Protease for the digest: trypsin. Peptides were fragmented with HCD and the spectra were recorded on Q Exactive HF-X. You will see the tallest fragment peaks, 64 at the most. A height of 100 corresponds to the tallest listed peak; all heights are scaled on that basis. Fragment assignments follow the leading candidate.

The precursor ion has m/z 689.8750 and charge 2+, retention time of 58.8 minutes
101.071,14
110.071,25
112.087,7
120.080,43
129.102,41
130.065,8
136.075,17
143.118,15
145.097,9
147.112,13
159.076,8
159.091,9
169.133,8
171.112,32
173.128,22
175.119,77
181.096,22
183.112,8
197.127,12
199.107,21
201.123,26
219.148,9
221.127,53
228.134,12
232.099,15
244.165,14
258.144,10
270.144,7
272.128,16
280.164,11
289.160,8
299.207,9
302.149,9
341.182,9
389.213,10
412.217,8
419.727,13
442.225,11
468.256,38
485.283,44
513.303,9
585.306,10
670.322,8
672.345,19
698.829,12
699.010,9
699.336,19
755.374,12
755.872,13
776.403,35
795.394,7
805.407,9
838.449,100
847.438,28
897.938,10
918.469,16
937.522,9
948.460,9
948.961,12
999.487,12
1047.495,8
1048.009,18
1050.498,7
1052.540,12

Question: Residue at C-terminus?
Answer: The residue is arginine (R).

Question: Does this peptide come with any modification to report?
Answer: No, none to report.

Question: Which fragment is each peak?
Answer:
| m/z | ion |
|---|---|
| 101.071 | Q immonium |
| 112.087 | R-NH3 immonium |
| 143.118 | a2 |
| 171.112 | b2 |
| 175.119 | y1 |
| 228.134 | b3 |
| 419.727 | y9 2+ |
| 442.225 | b5 |
| 585.306 | y6 |
| 838.449 | y9 |
| 937.522 | y10 |
| 1052.540 | y11 |

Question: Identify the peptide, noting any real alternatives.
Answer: GLGVDVPGVGQAPGR
Posterior probability: 99%
Next best: none found